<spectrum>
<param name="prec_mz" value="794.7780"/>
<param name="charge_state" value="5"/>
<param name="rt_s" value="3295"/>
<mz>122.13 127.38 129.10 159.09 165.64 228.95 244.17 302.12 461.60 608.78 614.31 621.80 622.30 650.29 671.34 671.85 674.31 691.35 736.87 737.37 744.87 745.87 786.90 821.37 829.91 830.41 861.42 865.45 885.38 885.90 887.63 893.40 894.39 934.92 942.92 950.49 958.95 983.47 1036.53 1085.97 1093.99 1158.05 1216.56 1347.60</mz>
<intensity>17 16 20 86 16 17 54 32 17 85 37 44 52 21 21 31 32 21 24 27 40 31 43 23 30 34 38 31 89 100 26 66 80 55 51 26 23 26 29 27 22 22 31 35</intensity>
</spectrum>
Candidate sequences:
  LMNLHAFDHSDVMEEVWDAAAVFVGSATHNNGM[Oxidation]LPK [55%]
  something else [45%]
Neutral mass: 3968.854 Da
Peak labels: 244.17 -> y2 +PK, 621.80 -> y12^2+, 671.34 -> y13^2+ +V, 744.87 -> y14^2+ +F, 829.91 -> y16^2+ +AV, 865.45 -> y17^2+ +A, 885.38 -> b15^2+, 934.92 -> b16^2+ +V, 129.10 -> y1-H2O, 159.09 -> W immonium, 622.30 -> y12^2+ isotope, 830.41 -> y16^2+ isotope

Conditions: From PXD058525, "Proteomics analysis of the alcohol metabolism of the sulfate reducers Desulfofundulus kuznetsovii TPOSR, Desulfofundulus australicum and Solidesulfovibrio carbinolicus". Sample details: material: cells; genotype: wild type; treatment: electron donor: ethanol; dose: 20 mM; medium: sulfate basal medium with cobalt and vitamin B12; time: mid-exponential phase. Proteolysis was carried out with trypsin. Acquired on Orbitrap Exploris 480 with HCD.